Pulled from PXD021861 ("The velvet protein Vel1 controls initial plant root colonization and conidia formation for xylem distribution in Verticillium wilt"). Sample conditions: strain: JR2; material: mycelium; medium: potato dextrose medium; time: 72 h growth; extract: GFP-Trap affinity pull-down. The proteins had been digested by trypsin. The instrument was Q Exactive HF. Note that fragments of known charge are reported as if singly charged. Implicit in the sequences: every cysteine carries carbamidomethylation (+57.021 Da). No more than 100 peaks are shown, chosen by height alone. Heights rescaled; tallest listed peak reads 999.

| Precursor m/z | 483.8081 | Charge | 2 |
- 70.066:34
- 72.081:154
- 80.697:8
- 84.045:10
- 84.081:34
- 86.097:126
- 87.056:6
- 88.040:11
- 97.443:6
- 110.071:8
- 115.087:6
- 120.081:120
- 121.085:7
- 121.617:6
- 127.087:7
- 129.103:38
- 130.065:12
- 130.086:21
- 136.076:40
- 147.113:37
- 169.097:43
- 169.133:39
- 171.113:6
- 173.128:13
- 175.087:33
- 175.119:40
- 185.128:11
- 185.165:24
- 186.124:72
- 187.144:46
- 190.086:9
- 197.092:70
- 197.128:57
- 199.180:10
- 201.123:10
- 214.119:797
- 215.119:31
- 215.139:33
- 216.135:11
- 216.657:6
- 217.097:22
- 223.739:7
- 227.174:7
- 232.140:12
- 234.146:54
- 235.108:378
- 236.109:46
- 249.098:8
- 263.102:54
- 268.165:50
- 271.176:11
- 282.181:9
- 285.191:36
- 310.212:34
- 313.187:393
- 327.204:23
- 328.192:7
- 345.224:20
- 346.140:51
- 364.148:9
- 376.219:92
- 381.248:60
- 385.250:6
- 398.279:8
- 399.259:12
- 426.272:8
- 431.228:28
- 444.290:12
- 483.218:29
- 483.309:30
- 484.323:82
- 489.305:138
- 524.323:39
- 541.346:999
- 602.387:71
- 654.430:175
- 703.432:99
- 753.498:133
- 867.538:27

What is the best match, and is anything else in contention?
VNVIPVIGR
ID confidence: 0.99
Next best: -

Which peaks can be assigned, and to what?
immonium P 70.066, immonium V 72.081, immonium L/I 86.097, immonium N 87.056, int. PV-CO 169.133, int. IG 171.113, y1 175.119, a2 186.124, b2-NH3 197.092, int. PV 197.128, b2 214.119, y2 232.140, y5^2+ 271.176, a3 285.191, int. VIP 310.212, b3 313.187, int. NVI 327.204, y3 345.224, a4 398.279, b4 426.272, y4 444.290, y5-NH3 524.323, y5 541.346, y6 654.430, y7 753.498, y8 867.538